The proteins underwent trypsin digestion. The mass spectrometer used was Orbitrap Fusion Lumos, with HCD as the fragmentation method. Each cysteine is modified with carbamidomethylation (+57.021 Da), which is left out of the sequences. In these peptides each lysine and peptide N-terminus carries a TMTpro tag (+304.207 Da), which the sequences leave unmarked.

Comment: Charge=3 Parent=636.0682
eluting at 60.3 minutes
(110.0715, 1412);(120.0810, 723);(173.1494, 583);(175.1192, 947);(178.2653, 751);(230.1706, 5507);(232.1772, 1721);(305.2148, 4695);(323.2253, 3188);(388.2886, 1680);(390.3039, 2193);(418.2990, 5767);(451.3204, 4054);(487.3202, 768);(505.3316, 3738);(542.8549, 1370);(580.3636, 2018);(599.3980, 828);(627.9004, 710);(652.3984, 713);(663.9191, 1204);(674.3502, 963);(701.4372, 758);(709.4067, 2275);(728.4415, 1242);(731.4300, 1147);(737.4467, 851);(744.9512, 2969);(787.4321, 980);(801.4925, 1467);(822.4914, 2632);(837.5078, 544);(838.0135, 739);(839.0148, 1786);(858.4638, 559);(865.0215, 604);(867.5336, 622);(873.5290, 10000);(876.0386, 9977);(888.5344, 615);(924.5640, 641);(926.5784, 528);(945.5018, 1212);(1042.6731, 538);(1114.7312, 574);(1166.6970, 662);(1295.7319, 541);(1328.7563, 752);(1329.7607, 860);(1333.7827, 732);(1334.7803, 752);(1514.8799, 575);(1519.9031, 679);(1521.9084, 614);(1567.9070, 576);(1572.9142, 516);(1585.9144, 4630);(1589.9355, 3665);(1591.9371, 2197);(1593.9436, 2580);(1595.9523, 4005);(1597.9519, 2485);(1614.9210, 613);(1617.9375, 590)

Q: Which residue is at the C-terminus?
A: Lysine (K).

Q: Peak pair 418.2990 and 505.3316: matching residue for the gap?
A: Observed 87.0326, residue mass 87.0320, matched to serine (S).

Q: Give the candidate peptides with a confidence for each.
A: ISFKLEEK (0.99)

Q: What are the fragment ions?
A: imm F (120.08); intact tag (305.21); a1+ (390.30); b1+ (418.30); y1+ (451.32); b2-H2O+ (487.32); b2+ (505.33); b4++ (542.85); y2+ (580.36); b5++ (599.40); y5++ (627.90); b3+ (652.40); b6++ (663.92); y6++ (701.44); y3+ (709.41); b7++ (728.44); y7++ (744.95); y4+ (822.49)

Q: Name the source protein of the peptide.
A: SPRY domain-containing protein 4 (Spryd4, Q91WK1), residues 30 to 37.

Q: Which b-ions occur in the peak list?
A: b1, b2, b3, b4, b5, b6 and b7.

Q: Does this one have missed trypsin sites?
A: Total missed: 1 (after K4).

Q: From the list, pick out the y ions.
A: y1, y2, y3, y4, y5, y6 and y7.